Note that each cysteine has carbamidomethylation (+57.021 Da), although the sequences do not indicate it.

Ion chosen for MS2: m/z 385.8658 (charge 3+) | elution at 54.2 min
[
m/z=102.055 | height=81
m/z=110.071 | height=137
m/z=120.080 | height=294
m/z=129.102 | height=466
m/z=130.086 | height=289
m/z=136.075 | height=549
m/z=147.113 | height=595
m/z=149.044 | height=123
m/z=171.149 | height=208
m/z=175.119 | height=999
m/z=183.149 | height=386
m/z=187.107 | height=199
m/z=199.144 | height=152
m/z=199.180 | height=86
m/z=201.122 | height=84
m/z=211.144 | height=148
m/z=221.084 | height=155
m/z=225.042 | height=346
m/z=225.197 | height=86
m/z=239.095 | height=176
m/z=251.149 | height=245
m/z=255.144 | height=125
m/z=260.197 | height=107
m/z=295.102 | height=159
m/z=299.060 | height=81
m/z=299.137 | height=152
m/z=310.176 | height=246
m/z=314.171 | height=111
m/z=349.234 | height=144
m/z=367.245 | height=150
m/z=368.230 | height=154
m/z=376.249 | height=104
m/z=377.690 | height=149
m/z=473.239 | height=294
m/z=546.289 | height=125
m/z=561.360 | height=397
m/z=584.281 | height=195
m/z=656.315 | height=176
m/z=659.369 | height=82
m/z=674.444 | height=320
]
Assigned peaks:
E immonium: 102.055
H immonium: 110.071
F immonium: 120.080
y1-H2O: 129.102
y1-NH3: 130.086
Y immonium: 136.075
y1: 147.113
b2: 251.149
y2: 310.176
y3: 473.239
b5: 584.281
Sequences that fit:
#1 LHFEGVYYK - 99%
PTMs: none; Chemical formula: C57H78N12O14; Theoretical neutral mass: 1154.5760 Da; Mass error: -0.4 ppm; Cleavages seen: 5 of 8; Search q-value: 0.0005; Observed mass: 1154.576 Da; Order not fixed by the main ion series: L1-H2, F3-G5

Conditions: For digestion, trypsin was used. MS/MS on Orbitrap Exploris 480, fragmentation by HCD.